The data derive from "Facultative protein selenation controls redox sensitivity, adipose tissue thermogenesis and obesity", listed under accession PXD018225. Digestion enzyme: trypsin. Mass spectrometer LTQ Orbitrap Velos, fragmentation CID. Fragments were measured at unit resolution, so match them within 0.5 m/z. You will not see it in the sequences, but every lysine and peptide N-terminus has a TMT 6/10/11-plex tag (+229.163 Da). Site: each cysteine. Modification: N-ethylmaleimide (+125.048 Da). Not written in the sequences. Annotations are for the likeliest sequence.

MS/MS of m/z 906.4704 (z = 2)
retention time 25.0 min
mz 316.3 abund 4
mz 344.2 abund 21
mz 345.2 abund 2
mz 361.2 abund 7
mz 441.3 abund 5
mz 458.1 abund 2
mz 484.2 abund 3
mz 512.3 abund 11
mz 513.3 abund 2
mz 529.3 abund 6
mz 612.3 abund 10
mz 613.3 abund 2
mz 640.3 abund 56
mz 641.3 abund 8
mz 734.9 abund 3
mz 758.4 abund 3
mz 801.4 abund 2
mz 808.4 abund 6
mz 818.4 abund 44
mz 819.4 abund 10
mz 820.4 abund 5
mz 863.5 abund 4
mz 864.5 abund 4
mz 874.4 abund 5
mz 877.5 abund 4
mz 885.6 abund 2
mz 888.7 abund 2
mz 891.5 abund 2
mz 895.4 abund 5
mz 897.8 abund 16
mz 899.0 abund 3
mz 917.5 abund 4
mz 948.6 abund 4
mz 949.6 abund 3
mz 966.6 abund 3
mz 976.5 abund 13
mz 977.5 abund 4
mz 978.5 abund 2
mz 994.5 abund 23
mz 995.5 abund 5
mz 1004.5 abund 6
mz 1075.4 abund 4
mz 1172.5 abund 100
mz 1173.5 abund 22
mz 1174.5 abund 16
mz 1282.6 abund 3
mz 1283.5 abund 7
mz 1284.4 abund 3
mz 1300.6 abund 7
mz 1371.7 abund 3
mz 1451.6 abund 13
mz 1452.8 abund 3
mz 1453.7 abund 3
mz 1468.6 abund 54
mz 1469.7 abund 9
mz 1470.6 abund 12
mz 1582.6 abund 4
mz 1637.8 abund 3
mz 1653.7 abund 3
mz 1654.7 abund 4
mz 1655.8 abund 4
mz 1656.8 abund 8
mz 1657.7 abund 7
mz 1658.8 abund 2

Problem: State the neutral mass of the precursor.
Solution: That works out to 1810.926 Da: (m/z − 1.00728) × 2.

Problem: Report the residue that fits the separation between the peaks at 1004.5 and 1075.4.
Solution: The gap equals 70.9 and corresponds to alanine (A), which has a residue mass of 71.0.

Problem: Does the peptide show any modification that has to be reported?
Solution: No.

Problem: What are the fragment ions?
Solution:
mz,ion
316.3,a1
344.2,b1
361.2,y3
441.3,b2
458.1,y4-H2O
484.2,a3
512.3,b3
513.3,b3 M+1
612.3,a4
640.3,b4
641.3,b4 M+1
734.9,y15²⁺
801.4,y8-NH3
808.4,b6
818.4,y8
819.4,y8 M+1
877.5,b7-H2O
895.4,b7
917.5,y9
966.6,a8
976.5,b8-H2O
994.5,b8
995.5,b8 M+1
1004.5,y10
1075.4,y11
1172.5,y12
1173.5,y12 M+1
1282.6,y13-H2O
1283.5,y13-NH3
1284.4,y13-NH3 M+1
1300.6,y13
1371.7,y14
1451.6,b13
1452.8,b13 M+1
1468.6,y15
1469.7,y15 M+1
1637.8,b15

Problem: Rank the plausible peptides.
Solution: NPAQPASVPGGMDVSR
Conf.: confident, 99%